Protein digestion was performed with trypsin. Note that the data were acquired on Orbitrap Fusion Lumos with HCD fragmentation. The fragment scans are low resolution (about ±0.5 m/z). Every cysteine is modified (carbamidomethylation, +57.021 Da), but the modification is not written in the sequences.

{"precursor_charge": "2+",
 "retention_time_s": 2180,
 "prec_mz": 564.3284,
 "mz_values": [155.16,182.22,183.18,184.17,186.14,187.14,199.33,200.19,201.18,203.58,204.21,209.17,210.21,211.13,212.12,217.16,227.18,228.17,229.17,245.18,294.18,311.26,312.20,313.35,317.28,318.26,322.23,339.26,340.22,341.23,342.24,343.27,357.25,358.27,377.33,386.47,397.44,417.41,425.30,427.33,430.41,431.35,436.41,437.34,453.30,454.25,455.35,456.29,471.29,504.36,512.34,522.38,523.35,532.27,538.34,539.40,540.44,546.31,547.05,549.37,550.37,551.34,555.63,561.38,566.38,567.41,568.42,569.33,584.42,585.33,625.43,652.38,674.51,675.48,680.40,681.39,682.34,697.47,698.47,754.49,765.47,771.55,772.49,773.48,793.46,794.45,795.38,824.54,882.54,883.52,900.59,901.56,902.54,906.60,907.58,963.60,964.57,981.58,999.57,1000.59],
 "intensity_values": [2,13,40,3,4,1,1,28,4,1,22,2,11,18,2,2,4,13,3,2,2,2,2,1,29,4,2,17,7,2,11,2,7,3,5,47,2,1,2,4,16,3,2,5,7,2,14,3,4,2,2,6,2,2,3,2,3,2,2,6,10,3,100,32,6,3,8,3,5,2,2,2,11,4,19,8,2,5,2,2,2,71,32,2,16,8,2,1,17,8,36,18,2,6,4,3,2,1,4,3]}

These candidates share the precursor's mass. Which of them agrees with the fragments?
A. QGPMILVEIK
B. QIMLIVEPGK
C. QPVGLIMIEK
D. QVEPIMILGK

QVEPIMILGK, labeled D. Looking at matched b and y ions, we get 5 for A, 5 for B, 4 for C and 15 for D.

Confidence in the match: near certain, 99%
Annotated peaks: 186.14: y2-H2O; 200.19: a2; 204.21: y2; 210.21: b2-H2O; 211.13: b2-NH3; 228.17: b2; 317.28: y3; 339.26: b3-H2O; 357.25: b3; 386.47: y7^2; 430.41: y4; 431.35: y4 13C; 437.34: b4-NH3; 549.37: b5-H2O; 550.37: b5-NH3; 551.34: b5-NH3 13C; 555.63: parent-H2O^2; 561.38: y5; 567.41: b5; 674.51: y6; 675.48: y6 13C; 680.40: b6-H2O; 754.49: y7-NH3; 771.55: y7; 772.49: y7 13C; 793.46: b7-H2O; 882.54: y8-H2O; 900.59: y8; 901.56: y8 13C; 906.60: b8-H2O; 963.60: b9-H2O; 999.57: y9; 1000.59: y9 13C